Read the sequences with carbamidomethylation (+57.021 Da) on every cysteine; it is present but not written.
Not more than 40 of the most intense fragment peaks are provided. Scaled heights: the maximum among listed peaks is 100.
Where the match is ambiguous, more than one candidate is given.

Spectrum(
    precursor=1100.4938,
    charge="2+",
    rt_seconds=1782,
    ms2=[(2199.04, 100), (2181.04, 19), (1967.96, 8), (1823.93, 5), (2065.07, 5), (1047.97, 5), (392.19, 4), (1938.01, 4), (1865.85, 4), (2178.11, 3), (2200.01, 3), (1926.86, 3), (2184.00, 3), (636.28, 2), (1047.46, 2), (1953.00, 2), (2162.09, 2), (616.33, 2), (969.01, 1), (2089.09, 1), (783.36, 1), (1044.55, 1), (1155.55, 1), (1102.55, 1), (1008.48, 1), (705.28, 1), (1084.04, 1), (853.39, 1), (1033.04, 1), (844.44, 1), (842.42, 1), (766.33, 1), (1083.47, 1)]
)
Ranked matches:
1. LCFNTFFNFEDM[Oxidation]QEITK	0.60
Neutral mass: 2198.973 Da
Fragment annotation: 1926.86 (y15), 636.28 (b5), 783.36 (b6), 766.33 (b6-17)

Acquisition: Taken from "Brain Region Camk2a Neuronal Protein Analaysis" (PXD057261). The specimen is from Mus musculus. Sample details: extract: BONCAT-labelled protein enrichment (DBCO beads). Proteolytic enzyme: trypsin. The peptides were measured on timsTOF Pro.